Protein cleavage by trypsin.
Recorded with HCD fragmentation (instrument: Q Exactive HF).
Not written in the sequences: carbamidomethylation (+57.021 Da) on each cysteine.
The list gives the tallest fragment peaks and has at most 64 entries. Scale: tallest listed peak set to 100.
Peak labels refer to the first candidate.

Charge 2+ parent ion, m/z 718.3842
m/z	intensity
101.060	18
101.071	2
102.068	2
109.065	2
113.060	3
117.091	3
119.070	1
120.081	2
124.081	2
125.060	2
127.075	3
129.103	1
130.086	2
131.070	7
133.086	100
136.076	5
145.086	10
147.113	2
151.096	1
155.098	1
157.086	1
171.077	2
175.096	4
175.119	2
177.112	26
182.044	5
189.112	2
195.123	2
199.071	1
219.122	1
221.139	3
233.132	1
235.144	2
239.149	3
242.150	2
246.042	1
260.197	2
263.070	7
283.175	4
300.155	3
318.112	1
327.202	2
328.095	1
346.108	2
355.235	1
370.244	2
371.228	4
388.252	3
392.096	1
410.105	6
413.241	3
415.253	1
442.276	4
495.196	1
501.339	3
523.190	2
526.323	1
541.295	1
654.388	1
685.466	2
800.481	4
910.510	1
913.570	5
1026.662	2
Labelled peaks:
147.113: y1 +K
260.197: y2 +L
388.252: y3 +Q
501.339: y4 +I
685.466: y6 +AL
800.481: y7 +D
913.570: y8 +L
1026.662: y9 +L
263.070: b2 +DM[Oxidation]
410.105: b3 +M[Oxidation]
523.190: b4 +L
129.103: y1-H2O
130.086: y1-NH3
370.244: y3-H2O
371.228: y3-NH3
199.071: b2-CH4SO
346.108: b3-CH4SO
392.096: b3-H2O
495.196: a4
101.071: imm(Q)
Sequence: DM[Oxidation]M[Oxidation]LLDALIQLK
Confidence: probable, 90%
Close rivals: none found
Modified residues: oxidation on M2 and oxidation on M3
Chemical formula: C62H110N14O20S2
Bond coverage: 9 of 11